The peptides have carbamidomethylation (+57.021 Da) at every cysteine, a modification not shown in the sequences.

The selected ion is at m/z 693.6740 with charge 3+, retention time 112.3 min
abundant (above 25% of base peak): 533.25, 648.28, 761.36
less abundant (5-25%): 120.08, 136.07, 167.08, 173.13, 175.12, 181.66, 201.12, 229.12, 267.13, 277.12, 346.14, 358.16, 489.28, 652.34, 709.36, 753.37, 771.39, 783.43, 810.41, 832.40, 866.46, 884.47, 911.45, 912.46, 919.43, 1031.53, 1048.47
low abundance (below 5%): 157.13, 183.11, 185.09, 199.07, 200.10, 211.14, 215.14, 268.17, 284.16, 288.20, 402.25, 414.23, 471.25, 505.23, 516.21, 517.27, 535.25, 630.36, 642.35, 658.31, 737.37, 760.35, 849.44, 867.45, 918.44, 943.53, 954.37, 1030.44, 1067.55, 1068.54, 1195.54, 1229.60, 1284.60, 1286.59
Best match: LTAQLDELFESALDPCTR (99%)
Modified residues: only the fixed ones; Formula: C89H143N23O32S; Calculated monoisotopic mass: 2077.9990 Da; Source protein: Polyphosphate kinase (ppk, P9WHV9); Location: 691-708; Taxon: Mycobacterium tuberculosis; Order not shown by the fragments: L1-T2, A3-Q4, L5-D6, P15-T17
Peak annotations: 175.12 (y1), 533.25 (y4), 267.13 (y4++), 648.28 (y5), 761.36 (y6), 832.40 (y7), 919.43 (y8), 1048.47 (y9), 1195.54 (y10), 215.14 (b2), 414.23 (b4), 642.35 (b6), 771.39 (b7), 884.47 (b8), 268.17 (b3-H2O), 753.37 (b7-H2O), 866.46 (b8-H2O), 867.45 (b8-NH3), 1229.60 (b11-H2O), 200.10 (int(AQ)), 201.12 (int(LD-CO)), 229.12 (int(LD)), 277.12 (int(FE)), 358.16 (int(LDE)), 505.23 (int(DELF)), 120.08 (immonium F)

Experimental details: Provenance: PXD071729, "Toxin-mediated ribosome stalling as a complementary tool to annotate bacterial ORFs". The sample originates from Mycobacterium tuberculosis H37Rv. Digestion: trypsin. Note that the instrument was Orbitrap Eclipse.